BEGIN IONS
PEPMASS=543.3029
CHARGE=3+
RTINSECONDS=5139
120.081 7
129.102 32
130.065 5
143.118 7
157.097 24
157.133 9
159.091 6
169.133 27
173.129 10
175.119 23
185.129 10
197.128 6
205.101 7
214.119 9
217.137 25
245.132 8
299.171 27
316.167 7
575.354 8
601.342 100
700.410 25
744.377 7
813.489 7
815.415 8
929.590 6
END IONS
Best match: TMAQVAAAALVGGAAGIR
Match probability: 0.90
Other candidates: n/a
Formula: C69H122N22O21S
Matched intensity: 70%
Backbone bonds with an ion: 5 of 17
Neutral mass: 1626.887 Da
Annotated peaks:
- y1, 175.119
- y7, 601.342
- y8, 700.410
- y9, 813.489
- b8, 744.377
- b9, 815.415
- a2, 205.101
- int. VG-CO, 129.102
- int. VG, 157.097
- int. AL-CO, 157.133
- int. AL, 185.129
- int. AAA, 214.119
- int. AQV, 299.171

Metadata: The sample analysed here came from Microbacterium sp. Recorded for this sample: strain: HG3. Digestion: trypsin. Data acquired on Q Exactive HF.